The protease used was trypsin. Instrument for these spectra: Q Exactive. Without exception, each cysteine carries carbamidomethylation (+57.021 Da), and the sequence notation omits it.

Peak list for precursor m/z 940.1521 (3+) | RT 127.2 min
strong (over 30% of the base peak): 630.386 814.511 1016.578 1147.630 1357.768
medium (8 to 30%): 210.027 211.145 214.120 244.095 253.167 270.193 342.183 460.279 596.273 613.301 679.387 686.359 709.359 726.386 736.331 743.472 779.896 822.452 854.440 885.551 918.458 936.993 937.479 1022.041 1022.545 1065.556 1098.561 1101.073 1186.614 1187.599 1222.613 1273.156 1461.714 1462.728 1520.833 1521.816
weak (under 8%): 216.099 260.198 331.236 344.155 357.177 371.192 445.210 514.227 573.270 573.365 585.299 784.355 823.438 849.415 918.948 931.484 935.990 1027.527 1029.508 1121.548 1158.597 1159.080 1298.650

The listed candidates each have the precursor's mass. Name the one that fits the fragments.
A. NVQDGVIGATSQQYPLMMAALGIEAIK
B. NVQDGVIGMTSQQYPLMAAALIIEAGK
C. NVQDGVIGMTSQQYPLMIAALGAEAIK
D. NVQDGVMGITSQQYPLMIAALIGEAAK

Candidate A, NVQDGVIGATSQQYPLMMAALGIEAIK. Matched b and y ions stand at 21 for A, 9 for B, 8 for C and 4 for D.

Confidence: confident, 99%
Interpreted peaks:
ion	m/z
y2	260.198
y3	331.236
y4	460.279
y5	573.365
y6	630.386
y7	743.472
y8	814.511
y9	885.551
y10	1016.578
y11	1147.630
y13	1357.768
y13^2+	679.387
y14	1520.833
b2	214.120
b3	342.183
b5	514.227
b6	613.301
b7	726.386
b9	854.440
b13	1298.650
b14	1461.714
b6-17	596.273
b7-17	709.359
b10-18	937.479
PL internal	211.145
SQ internal	216.099
QD internal	244.095
GIEA internal	371.192
TSQQ internal	445.210
b14 isotope	1462.728